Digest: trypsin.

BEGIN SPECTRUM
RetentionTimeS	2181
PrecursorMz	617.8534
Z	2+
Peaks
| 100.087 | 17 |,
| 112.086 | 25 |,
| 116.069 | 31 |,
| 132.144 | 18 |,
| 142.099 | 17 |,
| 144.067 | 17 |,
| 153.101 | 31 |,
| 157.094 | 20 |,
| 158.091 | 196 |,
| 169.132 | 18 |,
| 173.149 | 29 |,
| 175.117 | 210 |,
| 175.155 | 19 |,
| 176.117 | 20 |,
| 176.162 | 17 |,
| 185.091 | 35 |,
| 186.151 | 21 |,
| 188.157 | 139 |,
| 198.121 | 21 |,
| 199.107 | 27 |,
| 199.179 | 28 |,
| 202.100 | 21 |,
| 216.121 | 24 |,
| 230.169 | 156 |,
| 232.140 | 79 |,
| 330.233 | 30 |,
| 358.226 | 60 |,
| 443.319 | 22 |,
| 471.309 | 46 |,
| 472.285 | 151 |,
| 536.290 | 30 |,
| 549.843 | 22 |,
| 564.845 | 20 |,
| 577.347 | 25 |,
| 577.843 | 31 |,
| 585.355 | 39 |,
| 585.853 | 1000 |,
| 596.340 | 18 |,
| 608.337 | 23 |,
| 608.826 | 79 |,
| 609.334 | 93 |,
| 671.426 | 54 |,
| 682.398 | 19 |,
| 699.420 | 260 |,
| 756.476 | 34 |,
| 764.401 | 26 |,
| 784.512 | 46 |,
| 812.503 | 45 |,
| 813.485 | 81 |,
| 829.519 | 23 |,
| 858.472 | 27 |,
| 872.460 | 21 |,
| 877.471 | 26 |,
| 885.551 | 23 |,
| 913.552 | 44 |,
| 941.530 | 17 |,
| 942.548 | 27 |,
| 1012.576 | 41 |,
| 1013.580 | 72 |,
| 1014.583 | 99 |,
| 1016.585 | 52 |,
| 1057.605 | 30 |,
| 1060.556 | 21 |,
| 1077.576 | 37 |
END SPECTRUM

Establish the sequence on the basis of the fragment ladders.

The 2+ precursor ion, m/z 617.8534, has neutral mass 1233.692 Da.

Start at 19.018 (water plus a proton) and follow the y series from the C-terminus:
y1 175.117: +156.099 = R
y(n) 536.290: +361.173 = residues left unassigned
y(n) 764.401: +228.111 = a gap that could be D + L/I, or E + V, or M + P
y(n) 877.471: +113.070 = L/I
Step from the final y ion to the whole peptide (MH+): 357.23 = Q with the terminal +229.16

b series, read from the N-terminus, starting from a proton (1.007):
b1 358.226: +357.219 = Q with the terminal +229.16
b2 471.309: +113.083 = L/I
b4 699.420: +228.111 = a gap that could be D + L/I, or E + V, or M + P
b5 812.503: +113.083 = L/I
b6 913.552: +101.049 = T
MH+ - H2O - last b ion: 303.14 = a gap that could be M(+15.99) + R

Across the two ladders, b 913.552 to the complement of y 175.117: 147.04 = M(+15.99)

The steps fix (+229.16)-QL[gap 228.111]LTM(+15.99)R, where a mass stands for residues that they leave open. Each L may be isoleucine.

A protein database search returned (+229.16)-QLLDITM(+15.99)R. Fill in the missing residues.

The gap of 228.111 is LD, calculated 228.111.
Calculated mass 1233.695 Da; observed 1233.692 Da.

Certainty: 0.99
Fragment ions: 175.117 is y1; 536.290 is y4; 764.401 is y6; 877.471 is y7; 358.226 is b1; 471.309 is b2; 699.420 is b4; 812.503 is b5; 913.552 is b6; 158.091 is y1-NH3; 472.285 is y4-CH4SO; 682.398 is b4-NH3; 330.233 is a1; 443.319 is a2; 671.426 is a4; 784.512 is a5; 885.551 is a6; 585.853 is p-CH4SO(2+); 609.334 is p-NH3(2+); 112.086 is immonium R-NH3; 230.169 is tag ion